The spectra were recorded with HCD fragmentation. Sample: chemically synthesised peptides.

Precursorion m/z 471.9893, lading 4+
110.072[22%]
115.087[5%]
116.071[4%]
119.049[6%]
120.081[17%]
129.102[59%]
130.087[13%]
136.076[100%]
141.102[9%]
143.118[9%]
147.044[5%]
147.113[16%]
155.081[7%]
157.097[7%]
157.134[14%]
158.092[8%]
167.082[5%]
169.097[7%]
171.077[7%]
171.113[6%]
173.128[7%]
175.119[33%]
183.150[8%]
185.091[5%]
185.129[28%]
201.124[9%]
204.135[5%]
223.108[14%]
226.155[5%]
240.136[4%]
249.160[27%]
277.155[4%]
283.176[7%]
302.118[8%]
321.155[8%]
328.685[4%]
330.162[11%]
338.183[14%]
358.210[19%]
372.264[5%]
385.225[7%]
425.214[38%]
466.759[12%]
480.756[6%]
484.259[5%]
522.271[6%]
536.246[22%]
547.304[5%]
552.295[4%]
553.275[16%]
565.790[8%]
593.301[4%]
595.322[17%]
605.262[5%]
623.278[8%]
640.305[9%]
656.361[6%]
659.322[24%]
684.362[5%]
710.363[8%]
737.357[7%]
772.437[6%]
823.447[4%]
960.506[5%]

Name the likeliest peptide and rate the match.
YLNYRIHTSPSQSYR [98%]

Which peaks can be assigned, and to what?
175.119 y1
338.183 y2
425.214 y3
553.275 y4
640.305 y5
737.357 y6
277.155 b2
710.363 b5
823.447 b6
960.506 b7
480.756 b7²⁺
158.092 y1-NH3
321.155 y2-NH3
623.278 y5-NH3
536.246 b4-H2O
522.271 b8-H2O²⁺
565.790 b9-H2O²⁺
249.160 a2
157.097 SP-CO internal
167.082 SP-H2O internal
185.091 SP internal
110.072 immonium H
136.076 immonium Y

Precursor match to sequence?
A theoretical m/z of 471.9892 puts the error at +0.1 ppm.

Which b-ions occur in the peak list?
b2, b5, b6 and b7.

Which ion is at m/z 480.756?
The ion at m/z 480.756 is b7²⁺, corresponding to the first 7 residues (YLNYRIH), charge 2+.

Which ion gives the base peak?
The peak at m/z 136.076 belongs to immonium Y, i.e. the immonium ion of tyrosine.